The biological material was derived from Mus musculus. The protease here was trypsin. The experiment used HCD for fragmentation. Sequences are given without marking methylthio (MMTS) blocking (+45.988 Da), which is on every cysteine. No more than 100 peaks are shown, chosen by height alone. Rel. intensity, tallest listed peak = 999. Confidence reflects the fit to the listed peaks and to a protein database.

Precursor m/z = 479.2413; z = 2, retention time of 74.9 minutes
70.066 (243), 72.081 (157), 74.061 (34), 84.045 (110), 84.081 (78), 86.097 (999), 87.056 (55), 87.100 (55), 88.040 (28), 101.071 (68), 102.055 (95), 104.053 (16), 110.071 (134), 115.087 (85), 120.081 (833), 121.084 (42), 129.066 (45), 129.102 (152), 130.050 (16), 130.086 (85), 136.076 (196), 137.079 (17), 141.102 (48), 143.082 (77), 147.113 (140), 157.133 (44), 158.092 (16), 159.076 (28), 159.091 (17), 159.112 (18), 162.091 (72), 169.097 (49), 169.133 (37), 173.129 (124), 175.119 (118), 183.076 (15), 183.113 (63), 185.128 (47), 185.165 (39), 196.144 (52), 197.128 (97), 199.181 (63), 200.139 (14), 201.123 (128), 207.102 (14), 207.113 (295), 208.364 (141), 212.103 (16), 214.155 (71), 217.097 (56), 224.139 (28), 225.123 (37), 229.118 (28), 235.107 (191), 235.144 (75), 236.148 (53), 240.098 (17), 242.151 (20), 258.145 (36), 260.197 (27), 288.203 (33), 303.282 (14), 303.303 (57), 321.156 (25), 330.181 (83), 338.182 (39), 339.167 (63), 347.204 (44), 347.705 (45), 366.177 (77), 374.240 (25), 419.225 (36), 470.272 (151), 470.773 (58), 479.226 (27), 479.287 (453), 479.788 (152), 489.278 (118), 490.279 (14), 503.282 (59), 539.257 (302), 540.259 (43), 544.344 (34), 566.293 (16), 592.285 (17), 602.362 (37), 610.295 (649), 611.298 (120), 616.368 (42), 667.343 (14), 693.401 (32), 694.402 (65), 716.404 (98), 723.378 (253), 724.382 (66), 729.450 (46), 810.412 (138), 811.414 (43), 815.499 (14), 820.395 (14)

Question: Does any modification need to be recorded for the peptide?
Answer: Negative.

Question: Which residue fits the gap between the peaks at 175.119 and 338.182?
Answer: gap=163.063; residue=tyrosine (Y); residue mass=163.063

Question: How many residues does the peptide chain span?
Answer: Length: 8 residues.

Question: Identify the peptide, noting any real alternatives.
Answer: FSIASNYR, 0.99

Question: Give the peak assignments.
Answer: y1+ = 175.119, y2+ = 338.182, y4+ = 539.257, y5+ = 610.295, y6+ = 723.378, y7+ = 810.412, b2+ = 235.107, b4+ = 419.225, y1-NH3+ = 158.092, y2-NH3+ = 321.156, y5-H2O+ = 592.285, b2-H2O+ = 217.097, b3-H2O+ = 330.181, a2+ = 207.113, internal IA-CO = 157.133, internal AS = 159.076, internal SI-CO = 173.129, internal SI-H2O = 183.113, internal IA = 185.128, internal SI = 201.123, imm L/I = 86.097, imm N = 87.056, imm F = 120.081, imm Y = 136.076, imm L/I isotope = 87.100, imm F isotope = 121.084, imm Y isotope = 137.079, y4+ isotope = 540.259, y5+ isotope = 611.298, y6+ isotope = 724.382, y7+ isotope = 811.414

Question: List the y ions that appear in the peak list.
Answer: y1, y2, y4, y5, y6 and y7.